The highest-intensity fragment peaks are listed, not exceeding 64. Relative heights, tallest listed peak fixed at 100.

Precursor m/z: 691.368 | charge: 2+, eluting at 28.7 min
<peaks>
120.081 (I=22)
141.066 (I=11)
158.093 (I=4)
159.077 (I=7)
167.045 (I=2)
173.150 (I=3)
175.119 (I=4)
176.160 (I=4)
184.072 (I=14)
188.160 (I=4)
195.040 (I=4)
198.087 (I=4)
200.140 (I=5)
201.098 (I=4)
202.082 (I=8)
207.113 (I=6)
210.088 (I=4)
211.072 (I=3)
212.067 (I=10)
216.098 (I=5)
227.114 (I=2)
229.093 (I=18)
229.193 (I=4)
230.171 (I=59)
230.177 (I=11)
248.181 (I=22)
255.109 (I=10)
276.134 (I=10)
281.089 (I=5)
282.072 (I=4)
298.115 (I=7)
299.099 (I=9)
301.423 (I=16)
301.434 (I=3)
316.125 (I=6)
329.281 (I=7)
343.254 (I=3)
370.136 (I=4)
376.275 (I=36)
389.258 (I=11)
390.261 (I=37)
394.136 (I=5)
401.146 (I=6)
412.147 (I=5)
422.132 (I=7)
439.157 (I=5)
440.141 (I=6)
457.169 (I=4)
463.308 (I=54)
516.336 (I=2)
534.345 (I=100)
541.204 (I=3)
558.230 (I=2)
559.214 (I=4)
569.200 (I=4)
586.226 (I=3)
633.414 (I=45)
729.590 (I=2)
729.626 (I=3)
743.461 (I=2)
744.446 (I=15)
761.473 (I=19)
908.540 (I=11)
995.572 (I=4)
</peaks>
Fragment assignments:
- y1 +K(+229.16), 376.275
- y2 +S, 463.308
- y3 +A, 534.345
- y4 +V, 633.414
- y5 +Q, 761.473
- y6 +F, 908.540
- y7 +S, 995.572
- b2 +GT, 159.077
- y3-H2O, 516.336
- y5-H2O, 743.461
- y5-NH3, 744.446
- b2-H2O, 141.066
- b3-H2O, 255.109
- b4-NH3, 370.136
- b5-NH3, 457.169
- int NS-H2O, 184.072
- int TN-H2O, 198.087
- int NN-CO, 201.098
- int NS, 202.082
- int TN, 216.098
- int NN, 229.093
- int FQ, 276.134
- int NNS-H2O, 298.115
- int NNS, 316.125
- F immonium, 120.081
- tag ion, 230.171
Interpretation: GTNNSFQVASK(+229.16) (confidence 99%)
Elemental formula: C56[13C]4H97N16[15N]O20
Theoretical neutral mass: 1380.7200 Da
Explained intensity: 66%
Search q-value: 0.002
Observed mass: 1380.721 Da

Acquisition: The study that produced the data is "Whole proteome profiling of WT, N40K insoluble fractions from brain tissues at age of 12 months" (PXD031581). organism=Mus musculus. Sample conditions: run type: fraction series; material: hippocampus; time: 12 months of age; extract: RIPA-insoluble fraction (8 M urea, 2% SDS); tmt mix: wild type and N40K transgenic; fraction: 34. Protein digestion was performed with trypsin. Note that the data were acquired on Q Exactive HF with HCD fragmentation.